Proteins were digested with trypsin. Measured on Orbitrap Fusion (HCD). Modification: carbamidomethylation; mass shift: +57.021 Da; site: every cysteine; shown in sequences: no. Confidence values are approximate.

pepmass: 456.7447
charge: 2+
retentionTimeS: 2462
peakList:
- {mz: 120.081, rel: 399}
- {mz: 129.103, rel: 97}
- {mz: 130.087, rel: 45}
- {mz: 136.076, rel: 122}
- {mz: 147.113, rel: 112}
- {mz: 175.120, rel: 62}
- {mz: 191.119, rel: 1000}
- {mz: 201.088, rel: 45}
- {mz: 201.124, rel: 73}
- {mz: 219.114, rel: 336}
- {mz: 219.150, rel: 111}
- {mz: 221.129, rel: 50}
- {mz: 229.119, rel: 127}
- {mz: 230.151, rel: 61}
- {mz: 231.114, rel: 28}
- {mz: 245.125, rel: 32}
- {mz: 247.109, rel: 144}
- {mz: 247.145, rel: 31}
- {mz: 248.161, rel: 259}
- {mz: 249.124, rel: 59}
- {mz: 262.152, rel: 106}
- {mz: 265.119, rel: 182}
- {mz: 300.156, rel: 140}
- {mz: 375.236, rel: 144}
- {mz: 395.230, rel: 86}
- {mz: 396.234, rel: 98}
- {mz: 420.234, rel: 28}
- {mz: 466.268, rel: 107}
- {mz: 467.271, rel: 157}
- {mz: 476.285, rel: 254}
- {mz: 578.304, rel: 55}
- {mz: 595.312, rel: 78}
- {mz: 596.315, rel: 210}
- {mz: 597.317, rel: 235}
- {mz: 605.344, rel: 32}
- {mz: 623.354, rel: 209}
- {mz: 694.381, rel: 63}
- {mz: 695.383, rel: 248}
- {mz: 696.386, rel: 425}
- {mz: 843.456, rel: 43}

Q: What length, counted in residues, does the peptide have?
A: Number of residues: 8.

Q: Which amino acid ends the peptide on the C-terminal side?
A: Lysine, i.e. K.

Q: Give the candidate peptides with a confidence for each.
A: AFVEAFTK 0.99

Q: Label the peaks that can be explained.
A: [(120.081, "imm F"), (129.103, "y1-H2O"), (130.087, "y1-NH3"), (147.113, "y1"), (191.119, "a2"), (201.088, "int EA"), (201.124, "int VE-CO"), (219.114, "b2"), (219.150, "int FV-CO"), (221.129, "int FT-CO"), (229.119, "int VE"), (230.151, "y2-H2O"), (231.114, "int FT-H2O"), (247.145, "int FV"), (248.161, "y2"), (249.124, "int FT"), (300.156, "int VEA"), (395.230, "y3"), (466.268, "y4"), (595.312, "y5"), (694.381, "y6")]

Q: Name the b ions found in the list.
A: b2.

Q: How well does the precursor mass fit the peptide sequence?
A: Taking 456.7449 as the calculated m/z, the error equals -0.5 ppm.

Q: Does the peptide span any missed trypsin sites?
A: It has none.